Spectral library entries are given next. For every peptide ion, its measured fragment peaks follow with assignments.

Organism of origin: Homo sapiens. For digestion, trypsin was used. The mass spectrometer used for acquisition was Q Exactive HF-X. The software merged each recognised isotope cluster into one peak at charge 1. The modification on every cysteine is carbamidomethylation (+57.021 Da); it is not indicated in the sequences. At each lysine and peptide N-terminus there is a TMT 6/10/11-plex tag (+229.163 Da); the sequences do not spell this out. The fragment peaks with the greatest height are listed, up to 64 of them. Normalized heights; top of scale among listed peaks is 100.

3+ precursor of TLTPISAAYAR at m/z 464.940
101.071(4)
110.071(53)
112.087(4) = immonium R-NH3
120.081(11)
136.076(19) = immonium Y
157.097(10)
158.093(9) = y1-NH3
159.076(10)
159.092(9)
169.097(4)
171.113(5)
175.119(31) = y1
183.149(16)
207.113(5)
214.119(27)
229.130(11) = y2-NH3
230.114(13) = internal-SAA
230.170(57) = intact tag
235.108(8)
246.156(6) = y2
248.181(40)
249.124(4)
257.171(6)
264.173(5)
280.166(4)
301.207(9)
303.223(8) = a1
313.714(5)
314.215(8)
330.234(6)
331.218(19) = b1
350.760(5)
358.229(56)
367.752(4)
376.276(65)
392.193(8) = y3-NH3
409.219(10) = y3
416.307(4) = a2
443.318(29)
444.302(37) = b2
460.288(5)
471.313(65)
480.257(25) = y4
489.360(31)
501.324(20)
513.335(12)
517.355(7) = a3
527.340(55) = b3-H2O
545.350(100) = b3
547.320(7)
551.294(16) = y5
584.397(10)
638.326(76) = y6
644.373(31)
672.518(7)
751.409(8) = y7
772.433(6)
773.544(7)
815.580(10)
928.662(63)
1029.623(9)
1144.652(4)
1255.687(11)
1272.712(11)
Match confidence: 0.99

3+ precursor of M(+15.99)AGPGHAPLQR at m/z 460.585
101.071(2) = immonium Q
110.071(49) = immonium H
112.087(4) = immonium R-NH3
115.087(2)
116.071(3)
142.098(2)
158.093(7) = y1-NH3
175.119(44) = y1
181.108(2)
183.149(2)
209.104(3)
213.660(5)
230.170(17) = intact tag
248.181(2)
257.161(7) = y4^2+
286.151(2) = y2-NH3
303.177(3) = y2
331.218(2)
343.702(2)
359.212(4)
361.209(2) = y6^2+
376.276(5)
384.244(2) = b2-CH4SO
386.260(2)
416.262(2) = y3
438.762(2)
441.266(7) = b3-CH4SO
448.242(2) = b2
456.805(2)
470.802(4)
477.321(2)
496.286(3) = y4-NH3
505.264(6) = b3
513.314(35) = y4
519.297(2)
521.326(2)
529.281(3)
547.292(17)
561.335(8)
567.346(2)
584.352(17) = y5
595.341(21) = b5-CH4SO
618.366(8)
628.351(4)
646.361(24)
659.338(13) = b5
662.403(2)
690.378(3) = precursor^2+
704.405(14)
721.409(2) = y6
732.400(5) = b6-CH4SO
745.433(3)
746.436(3)
761.415(6)
762.417(7)
763.413(8)
764.422(25)
768.403(12) = a6
772.509(6)
778.430(3) = y7
796.398(4) = b6
856.519(2)
902.534(2)
920.545(100)
Match confidence: 0.99

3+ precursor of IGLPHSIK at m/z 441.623
101.071(2)
110.071(36) = immonium H
120.081(3)
136.076(2)
159.092(1)
166.061(3)
173.129(2)
173.150(1)
175.119(3)
191.129(1)
207.124(5) = internal-PH-CO
225.098(1) = internal-HS
230.170(34) = intact tag
235.119(11) = internal-PH
248.181(2)
313.243(2)
315.259(4) = a1
341.234(1)
343.254(10) = b1
348.224(3) = y4-H2O^2+
352.245(2)
376.276(37) = y1
386.259(3)
400.276(37) = b2
447.313(2)
456.338(7)
485.365(21) = a3
489.360(20) = y2
505.318(2)
512.357(1)
513.360(100) = b3
514.671(1)
527.375(10)
558.381(5) = y3-H2O
566.422(1)
576.392(44) = y3
586.376(2)
610.413(5) = b4
695.441(2) = y4-H2O
713.451(11) = y4
719.476(8) = a5
723.435(3)
747.471(7) = b5
788.498(2)
792.492(5) = y5-H2O
806.508(2) = a6
810.504(4) = y5
816.494(5) = b6-H2O
834.503(5) = b6
900.557(2)
901.583(3)
959.630(6)
1056.681(8)
1166.658(1)
1304.845(7)
1413.938(2)
Match confidence: 0.99

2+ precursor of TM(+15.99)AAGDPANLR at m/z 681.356
110.071(1)
112.087(1) = immonium R-NH3
158.092(2) = y1-NH3
173.149(2)
175.119(12) = y1
176.160(1)
200.139(1) = internal-NL-CO
203.183(2)
214.167(5)
228.134(1) = internal-NL
230.170(14) = intact tag
247.196(3)
248.181(4)
271.176(2) = y2-NH3
283.140(6) = internal-PAN
287.192(1)
288.203(2) = y2
303.223(7) = a1
331.217(6) = b1
368.229(2)
376.276(1)
385.219(3) = y3-NH3
396.224(2) = internal-PANL
414.256(3) = b2-CH4SO
485.293(4) = b3-CH4SO
549.291(1) = b3
553.309(7) = y5-NH3
556.330(2) = b4-CH4SO
568.320(1)
570.336(100) = y5
613.351(2) = b5-CH4SO
627.345(1)
640.352(2)
656.393(2)
728.378(50) = b6-CH4SO
777.352(1)
792.376(13) = b6
813.421(1) = y8
884.459(3) = y9
896.466(1) = b8-CH4SO
941.479(12)
967.494(3) = y10-CH4SO
1010.510(2) = b9-CH4SO
1068.547(2)
1141.583(15)
1297.706(49)
1346.678(2)
1361.703(9) = precursor
1361.815(1)
Match confidence: 0.99

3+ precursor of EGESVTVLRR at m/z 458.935
102.055(9) = immonium E
110.071(25)
112.087(7) = immonium R-NH3
120.081(8)
158.092(5) = y1-NH3
167.055(4)
173.055(12)
173.092(3)
173.128(4)
175.119(46) = y1
199.180(39)
201.123(4)
213.948(4)
225.042(5)
227.175(6)
230.170(36) = intact tag
239.094(4)
272.124(5)
286.140(4)
299.061(5)
376.275(25)
386.261(4)
388.239(11) = a2
416.234(7) = b2
426.272(4)
431.281(3)
444.303(3) = y3
447.312(14)
515.350(6)
518.349(19)
526.345(6) = y4-NH3
543.373(4) = y4
545.277(14) = b3
604.315(5) = a4
614.298(6) = b4-H2O
627.393(11) = y5-NH3
628.434(7)
632.309(22) = b4
633.376(4)
644.419(8) = y5
690.398(40)
701.471(3)
731.377(5) = b5
741.422(4)
744.433(3)
744.528(16)
759.451(4)
760.453(6)
761.461(12)
811.537(3)
830.519(5) = y7
839.533(3)
852.542(32)
855.560(4)
873.571(28)
899.550(19)
916.577(100)
950.456(4)
1016.583(6) = y9
1061.666(3)
1216.662(7)
1217.782(8)
1218.684(10)
1220.671(5)
Match confidence: 0.99